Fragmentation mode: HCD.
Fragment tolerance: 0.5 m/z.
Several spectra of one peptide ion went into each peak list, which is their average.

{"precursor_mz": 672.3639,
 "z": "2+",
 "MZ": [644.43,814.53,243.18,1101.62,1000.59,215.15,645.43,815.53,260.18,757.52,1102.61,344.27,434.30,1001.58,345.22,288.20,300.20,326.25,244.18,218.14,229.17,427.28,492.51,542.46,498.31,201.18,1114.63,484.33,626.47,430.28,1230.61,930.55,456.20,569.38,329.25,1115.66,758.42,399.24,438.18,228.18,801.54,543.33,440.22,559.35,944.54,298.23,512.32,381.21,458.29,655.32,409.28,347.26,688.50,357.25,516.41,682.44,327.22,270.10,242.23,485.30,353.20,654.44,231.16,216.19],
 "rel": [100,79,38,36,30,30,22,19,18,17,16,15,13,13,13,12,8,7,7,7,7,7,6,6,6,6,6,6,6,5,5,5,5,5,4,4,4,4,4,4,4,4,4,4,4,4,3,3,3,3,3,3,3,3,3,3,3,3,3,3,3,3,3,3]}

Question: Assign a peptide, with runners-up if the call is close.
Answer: LETWGLPLSEAK
Posterior probability: 0.99
Also possible: nothing close

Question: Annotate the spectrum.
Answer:
201.18 → y2-NH3
215.15 → a2
218.14 → y2
243.18 → b2
326.25 → b3-H2O
329.25 → y3-H2O
344.27 → b3
347.26 → y3
434.30 → y4
512.32 → b4-H2O
559.35 → a5
569.38 → b5-H2O
626.47 → y6-H2O
644.43 → y6
645.43 → y6 isotope
682.44 → b6-H2O
757.52 → y7
758.42 → y7 isotope
814.53 → y8
815.53 → y8 isotope
1000.59 → y9
1001.58 → y9 isotope
1101.62 → y10
1102.61 → y10 isotope
1230.61 → y11

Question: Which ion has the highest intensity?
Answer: The signal at m/z 644.43 corresponds to y6, namely the last 6 residues (PLSEAK), charge 1+.

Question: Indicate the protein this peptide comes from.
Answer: Putative glycosyltransferase WbbK (wbbK, P37751), residues 283 to 294.

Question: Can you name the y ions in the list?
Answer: y2, y3, y4, y6, y7, y8, y9, y10 and y11.

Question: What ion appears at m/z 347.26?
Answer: At m/z 347.26 the ion is y3, which denotes the last 3 residues (EAK), charge 1+.